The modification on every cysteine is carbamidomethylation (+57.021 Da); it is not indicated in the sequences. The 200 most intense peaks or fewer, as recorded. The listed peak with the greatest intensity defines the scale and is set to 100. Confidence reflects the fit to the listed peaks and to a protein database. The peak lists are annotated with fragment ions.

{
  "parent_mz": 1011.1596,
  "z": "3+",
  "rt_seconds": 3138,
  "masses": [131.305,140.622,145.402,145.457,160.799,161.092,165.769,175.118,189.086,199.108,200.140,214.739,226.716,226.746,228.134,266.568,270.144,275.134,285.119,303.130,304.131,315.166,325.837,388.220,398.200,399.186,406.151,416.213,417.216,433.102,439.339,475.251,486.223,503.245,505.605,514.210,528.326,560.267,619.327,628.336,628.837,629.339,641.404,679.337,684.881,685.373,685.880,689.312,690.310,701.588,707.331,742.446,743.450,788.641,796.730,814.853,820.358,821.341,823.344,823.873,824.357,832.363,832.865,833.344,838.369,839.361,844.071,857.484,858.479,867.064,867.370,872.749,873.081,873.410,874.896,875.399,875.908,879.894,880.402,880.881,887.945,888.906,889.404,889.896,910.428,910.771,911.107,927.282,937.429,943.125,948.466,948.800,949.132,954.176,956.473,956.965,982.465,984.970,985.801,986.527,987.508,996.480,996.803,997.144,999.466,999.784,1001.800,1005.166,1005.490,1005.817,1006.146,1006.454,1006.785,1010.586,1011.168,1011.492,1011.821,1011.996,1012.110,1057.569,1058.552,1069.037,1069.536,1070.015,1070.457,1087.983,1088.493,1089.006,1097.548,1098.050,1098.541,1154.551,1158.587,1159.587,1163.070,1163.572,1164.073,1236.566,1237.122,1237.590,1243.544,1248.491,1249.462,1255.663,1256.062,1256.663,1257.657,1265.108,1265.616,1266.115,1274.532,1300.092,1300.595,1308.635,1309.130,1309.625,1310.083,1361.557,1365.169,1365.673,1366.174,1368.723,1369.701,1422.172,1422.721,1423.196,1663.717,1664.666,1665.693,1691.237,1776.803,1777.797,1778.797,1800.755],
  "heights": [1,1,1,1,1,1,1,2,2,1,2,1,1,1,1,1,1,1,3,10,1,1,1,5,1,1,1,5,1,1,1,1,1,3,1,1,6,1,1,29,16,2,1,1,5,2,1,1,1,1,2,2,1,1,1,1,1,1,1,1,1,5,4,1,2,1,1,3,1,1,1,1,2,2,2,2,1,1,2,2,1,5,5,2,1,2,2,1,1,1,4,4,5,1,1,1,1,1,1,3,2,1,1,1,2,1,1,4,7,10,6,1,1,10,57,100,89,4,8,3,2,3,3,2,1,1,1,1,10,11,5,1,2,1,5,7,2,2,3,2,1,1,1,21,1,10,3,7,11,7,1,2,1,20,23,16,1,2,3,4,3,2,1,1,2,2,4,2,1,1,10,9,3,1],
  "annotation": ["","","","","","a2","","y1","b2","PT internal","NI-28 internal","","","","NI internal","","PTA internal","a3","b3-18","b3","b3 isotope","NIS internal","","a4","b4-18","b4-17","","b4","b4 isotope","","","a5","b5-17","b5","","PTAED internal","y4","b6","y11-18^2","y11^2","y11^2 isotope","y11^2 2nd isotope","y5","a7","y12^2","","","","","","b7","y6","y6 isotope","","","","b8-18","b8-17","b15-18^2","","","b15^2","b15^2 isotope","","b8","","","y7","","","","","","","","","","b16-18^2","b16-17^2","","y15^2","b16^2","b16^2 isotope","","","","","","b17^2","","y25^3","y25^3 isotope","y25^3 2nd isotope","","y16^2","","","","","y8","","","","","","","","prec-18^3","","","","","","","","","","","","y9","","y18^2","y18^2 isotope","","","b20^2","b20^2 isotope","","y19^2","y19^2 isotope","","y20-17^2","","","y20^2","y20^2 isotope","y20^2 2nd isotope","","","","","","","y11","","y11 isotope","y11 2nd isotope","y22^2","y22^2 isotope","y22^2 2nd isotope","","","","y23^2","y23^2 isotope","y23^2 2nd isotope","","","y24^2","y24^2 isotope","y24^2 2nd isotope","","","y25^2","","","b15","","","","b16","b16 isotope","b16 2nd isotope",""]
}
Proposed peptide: STNISGFMGPQHQYDIPTAEDTLPQKR
Estimated confidence: near certain, 99%
PTMs: none | Monoisotopic mass: 3030.4505 Da | Backbone bonds with an ion: 20 of 26 | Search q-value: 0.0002 | Protein: Pre-mRNA-splicing factor sap145 (sap145, Q9UUI3) | Measured neutral mass: 3030.457 Da

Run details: The sample material stems from Schizosaccharomyces pombe. Proteolytic enzyme: trypsin. Which instrument and fragmentation? LTQ Orbitrap Elite and HCD.